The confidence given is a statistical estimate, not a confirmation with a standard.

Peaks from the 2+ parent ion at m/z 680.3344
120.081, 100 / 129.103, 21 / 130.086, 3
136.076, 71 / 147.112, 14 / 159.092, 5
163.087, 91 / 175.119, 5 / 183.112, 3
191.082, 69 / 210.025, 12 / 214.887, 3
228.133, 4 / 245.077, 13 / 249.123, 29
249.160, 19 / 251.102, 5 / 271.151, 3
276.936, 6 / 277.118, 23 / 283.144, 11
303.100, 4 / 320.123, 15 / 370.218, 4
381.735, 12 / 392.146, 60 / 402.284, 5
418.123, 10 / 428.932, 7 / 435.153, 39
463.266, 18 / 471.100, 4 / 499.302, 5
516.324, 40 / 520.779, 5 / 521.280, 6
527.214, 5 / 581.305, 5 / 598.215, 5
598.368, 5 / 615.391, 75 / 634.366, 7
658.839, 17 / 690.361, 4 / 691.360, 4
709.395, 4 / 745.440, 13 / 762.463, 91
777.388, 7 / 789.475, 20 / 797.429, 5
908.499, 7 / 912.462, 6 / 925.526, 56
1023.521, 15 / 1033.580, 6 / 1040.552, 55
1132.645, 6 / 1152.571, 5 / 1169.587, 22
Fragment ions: {"imm(F)": 120.081, "y1-H2O": 129.103, "y1-NH3": 130.086, "imm(Y)": 136.076, "y1": 147.112, "a1": 163.087, "b1": 191.082, "internal ED": 245.077, "internal NR": 271.151, "b2": 320.123, "internal VNR": 370.218, "y6²⁺": 381.735, "y3": 402.284, "b3": 435.153, "y7²⁺": 463.266, "y4-NH3": 499.302, "y4": 516.324, "y8²⁺": 520.779, "y8²⁺ isotope": 521.280, "b4": 598.215, "y5-NH3": 598.368, "y5": 615.391, "y6-NH3": 745.440, "y6": 762.463, "y7-NH3": 908.499, "y7": 925.526, "y8-NH3": 1023.521, "y8": 1040.552, "y9-NH3": 1152.571, "y9": 1169.587}
Putative peptide: (+43.01)-FEDYFVNRVK (confidence 85%); else other (confidence 15%)
PTMs: carbamylation on the N-terminus | Monoisotopic mass: 1358.6619 Da | Cleavages seen: 8 of 9 | Observed mass: 1358.654 Da | Order not fixed by the main ion series: R8-V9

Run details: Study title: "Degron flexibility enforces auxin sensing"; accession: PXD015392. Sample: Arabidopsis thaliana. Digestion of the proteins employed trypsin. For these measurements the instrument was Q Exactive Plus.